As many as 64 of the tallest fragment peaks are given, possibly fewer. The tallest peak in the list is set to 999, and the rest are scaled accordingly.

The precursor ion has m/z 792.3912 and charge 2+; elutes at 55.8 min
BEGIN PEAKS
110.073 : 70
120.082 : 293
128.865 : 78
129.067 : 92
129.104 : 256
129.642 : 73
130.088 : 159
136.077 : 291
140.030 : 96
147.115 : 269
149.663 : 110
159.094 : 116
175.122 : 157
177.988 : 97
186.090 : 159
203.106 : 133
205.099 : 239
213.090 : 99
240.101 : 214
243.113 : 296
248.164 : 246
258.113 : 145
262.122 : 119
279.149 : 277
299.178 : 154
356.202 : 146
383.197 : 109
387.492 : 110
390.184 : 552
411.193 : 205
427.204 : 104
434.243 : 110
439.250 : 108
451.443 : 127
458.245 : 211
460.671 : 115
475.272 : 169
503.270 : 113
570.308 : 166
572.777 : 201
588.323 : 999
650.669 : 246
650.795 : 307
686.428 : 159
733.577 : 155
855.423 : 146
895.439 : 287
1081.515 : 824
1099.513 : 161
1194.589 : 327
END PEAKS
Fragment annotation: 147.115 [y1 +K], 248.164 [y2 +T], 434.243 [y3 +W], 588.323 [y5 +PG], 895.439 [y8 +GSY], 1081.515 [y10 +GE], 1194.589 [y11 +I], 205.099 [b2 +FG], 262.122 [b3 +G], 390.184 [b4 +Q], 503.270 [b5 +I], 129.104 [y1-H2O], 130.088 [y1-NH3], 570.308 [y5-H2O], 411.193 [y7-NH3++], 475.272 [a5], 186.090 [GQ internal], 243.113 [GGQ internal], 299.178 [GQI internal], 120.082 [imm(F)], 136.077 [imm(Y)], 159.094 [imm(W)]
Rank 1: FGGQIGEGSYPGWTK 0.99
Modifications: none | Elemental formula: C73H102N18O22 | Precursor error: +16.6 ppm | Share of listed intensity explained: 61% | Residues the ladder does not order: F1-G2, G6-E7, G8-Y10, P11-G12

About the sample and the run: Enzyme: trypsin. The mass spectrometer used was Orbitrap Fusion, with HCD as the fragmentation method.